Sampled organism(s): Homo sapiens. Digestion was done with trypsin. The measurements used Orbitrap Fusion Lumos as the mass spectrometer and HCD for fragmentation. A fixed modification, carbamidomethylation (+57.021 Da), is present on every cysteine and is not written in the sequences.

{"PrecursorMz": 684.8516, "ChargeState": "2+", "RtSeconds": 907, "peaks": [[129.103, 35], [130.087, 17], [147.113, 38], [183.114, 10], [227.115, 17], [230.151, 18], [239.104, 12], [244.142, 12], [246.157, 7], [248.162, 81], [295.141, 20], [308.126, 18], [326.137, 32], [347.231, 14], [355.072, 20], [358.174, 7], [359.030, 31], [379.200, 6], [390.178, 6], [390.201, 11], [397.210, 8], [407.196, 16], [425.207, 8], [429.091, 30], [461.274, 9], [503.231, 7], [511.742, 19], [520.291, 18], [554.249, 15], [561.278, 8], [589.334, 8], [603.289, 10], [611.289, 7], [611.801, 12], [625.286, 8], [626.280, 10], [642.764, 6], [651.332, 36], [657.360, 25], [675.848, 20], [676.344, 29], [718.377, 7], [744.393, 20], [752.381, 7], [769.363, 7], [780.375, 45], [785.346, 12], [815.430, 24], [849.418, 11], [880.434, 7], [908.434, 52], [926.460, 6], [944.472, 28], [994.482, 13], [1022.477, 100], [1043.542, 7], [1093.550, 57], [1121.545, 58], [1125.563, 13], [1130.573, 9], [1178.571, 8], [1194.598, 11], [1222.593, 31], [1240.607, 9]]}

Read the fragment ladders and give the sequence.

Taking the precursor at m/z 684.8516 with its charge of 2+, we get a neutral mass of 1367.689 Da.

y series, reading in from the C-terminus, initial value water plus a proton (19.018):
y1 147.113: +128.095 = K
y2 248.162: +101.049 = T
y3 347.231: +99.069 = V
y4 461.274: +114.043 = N
y5 589.334: +128.060 = Q
y6 718.377: +129.043 = E
y7 849.418: +131.041 = M
y9 1125.563: +276.145 = a gap, perhaps L/I + Y
Mass difference, last y ion to MH+: 243.13 = a gap, perhaps D + K, or R + S

b ions read from the N-terminal end; the starting point is a proton (1.007):
b2 244.142: +243.135 = a gap, perhaps D + K, or R + S
b4 520.291: +276.149 = a gap, perhaps L/I + Y
b5 651.332: +131.041 = M
b6 780.375: +129.043 = E
b7 908.434: +128.059 = Q
b8 1022.477: +114.043 = N
b9 1121.545: +99.068 = V
b10 1222.593: +101.048 = T
Gap from the last b ion to MH+ - H2O: 128.09 = K

What the steps support is [243.135 Da][276.149 Da]MEQNVTK; they leave the rest open.

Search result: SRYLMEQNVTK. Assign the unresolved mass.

SR weighs 243.133, for the gap of 243.135.
YL weighs 276.147, for the gap of 276.149.
Whole peptide: calculated 1367.687 Da, measured 1367.689.

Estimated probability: 99%
Marked peaks: 129.103: y(1)-H2O, 130.087: y(1)-NH3, 147.113: y(1), 227.115: b(2)-NH3, 230.151: y(2)-H2O, 244.142: b(2), 248.162: y(2), 347.231: y(3), 390.178: b(3)-NH3, 461.274: y(4), 503.231: b(8)-NH3²⁺, 511.742: b(8)²⁺, 520.291: b(4), 561.278: b(9)²⁺, 589.334: y(5), 603.289: b(10)-NH3²⁺, 611.801: b(10)²⁺, 651.332: b(5), 675.848: precursor-H2O²⁺, 676.344: precursor-NH3²⁺, 718.377: y(6), 752.381: a(6), 780.375: b(6), 849.418: y(7), 880.434: a(7), 908.434: b(7), 994.482: a(8), 1022.477: b(8), 1093.550: a(9), 1121.545: b(9), 1125.563: y(9), 1194.598: a(10), 1222.593: b(10)